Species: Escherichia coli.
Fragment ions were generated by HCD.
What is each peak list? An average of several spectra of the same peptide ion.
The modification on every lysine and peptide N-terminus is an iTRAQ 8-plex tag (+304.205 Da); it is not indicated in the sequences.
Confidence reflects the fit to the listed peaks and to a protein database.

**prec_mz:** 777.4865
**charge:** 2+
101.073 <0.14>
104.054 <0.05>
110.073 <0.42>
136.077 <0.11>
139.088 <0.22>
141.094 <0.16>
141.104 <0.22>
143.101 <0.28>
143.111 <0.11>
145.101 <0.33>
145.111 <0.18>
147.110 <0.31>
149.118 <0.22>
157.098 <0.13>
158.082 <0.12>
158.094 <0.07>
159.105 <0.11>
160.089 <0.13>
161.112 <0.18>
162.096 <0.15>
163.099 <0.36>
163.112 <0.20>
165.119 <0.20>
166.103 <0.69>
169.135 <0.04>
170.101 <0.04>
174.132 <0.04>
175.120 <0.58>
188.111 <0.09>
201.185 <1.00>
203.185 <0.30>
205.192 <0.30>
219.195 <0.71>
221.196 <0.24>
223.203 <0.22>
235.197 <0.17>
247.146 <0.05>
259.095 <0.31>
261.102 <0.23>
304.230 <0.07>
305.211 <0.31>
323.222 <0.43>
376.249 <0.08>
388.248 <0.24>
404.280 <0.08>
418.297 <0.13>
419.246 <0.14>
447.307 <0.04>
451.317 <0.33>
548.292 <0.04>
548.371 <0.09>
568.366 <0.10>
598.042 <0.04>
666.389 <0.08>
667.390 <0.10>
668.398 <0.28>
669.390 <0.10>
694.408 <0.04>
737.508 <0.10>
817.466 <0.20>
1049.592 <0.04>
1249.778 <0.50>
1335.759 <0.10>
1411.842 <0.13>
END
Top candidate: KGVIELMR (prob. 0.90)
PTMs: only the fixed ones | Calculated mass: 1552.9584 Da | Cleavages seen: 4 of 7 | From protein: Beta sliding clamp (dnaN, P0A988) | Organism: Escherichia coli | Residues the ladder does not order: G2-I4, L6-M7
Peak annotations:
104.054 → imm(M)
158.094 → y1-NH3
175.120 → y1
305.211 → cleaved tag
419.246 → y3
548.292 → y4
568.366 → b5++
737.508 → b1
817.466 → y7